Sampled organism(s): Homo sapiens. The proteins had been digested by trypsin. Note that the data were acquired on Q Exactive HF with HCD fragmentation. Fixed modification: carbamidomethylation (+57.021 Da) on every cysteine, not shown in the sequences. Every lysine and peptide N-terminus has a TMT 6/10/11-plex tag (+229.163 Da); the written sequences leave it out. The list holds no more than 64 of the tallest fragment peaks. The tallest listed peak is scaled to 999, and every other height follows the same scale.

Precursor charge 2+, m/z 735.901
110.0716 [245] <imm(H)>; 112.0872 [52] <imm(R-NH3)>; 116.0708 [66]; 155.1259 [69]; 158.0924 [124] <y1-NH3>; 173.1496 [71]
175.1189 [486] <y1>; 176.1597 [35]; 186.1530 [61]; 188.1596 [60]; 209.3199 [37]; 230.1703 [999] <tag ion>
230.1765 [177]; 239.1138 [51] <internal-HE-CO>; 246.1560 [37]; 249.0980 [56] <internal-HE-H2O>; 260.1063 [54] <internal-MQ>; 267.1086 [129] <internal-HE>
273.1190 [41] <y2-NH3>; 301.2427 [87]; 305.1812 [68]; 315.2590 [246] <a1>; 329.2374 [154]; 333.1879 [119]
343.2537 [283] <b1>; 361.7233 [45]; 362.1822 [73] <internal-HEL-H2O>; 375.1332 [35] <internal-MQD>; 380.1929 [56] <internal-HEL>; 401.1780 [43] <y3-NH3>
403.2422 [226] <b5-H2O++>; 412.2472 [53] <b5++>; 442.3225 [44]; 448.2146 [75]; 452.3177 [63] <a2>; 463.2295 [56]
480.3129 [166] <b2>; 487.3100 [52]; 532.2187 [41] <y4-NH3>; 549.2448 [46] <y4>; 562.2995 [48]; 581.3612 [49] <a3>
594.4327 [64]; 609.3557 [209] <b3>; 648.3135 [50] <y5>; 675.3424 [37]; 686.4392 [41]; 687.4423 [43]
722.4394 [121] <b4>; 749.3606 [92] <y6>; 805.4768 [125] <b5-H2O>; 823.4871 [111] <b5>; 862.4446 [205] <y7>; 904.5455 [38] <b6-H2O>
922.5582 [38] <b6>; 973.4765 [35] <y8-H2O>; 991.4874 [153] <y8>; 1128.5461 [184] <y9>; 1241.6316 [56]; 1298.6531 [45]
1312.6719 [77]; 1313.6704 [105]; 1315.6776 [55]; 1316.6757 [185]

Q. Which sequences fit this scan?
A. LHELTVMQDR 99%

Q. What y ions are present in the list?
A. y1, y4, y5, y6, y7, y8 and y9.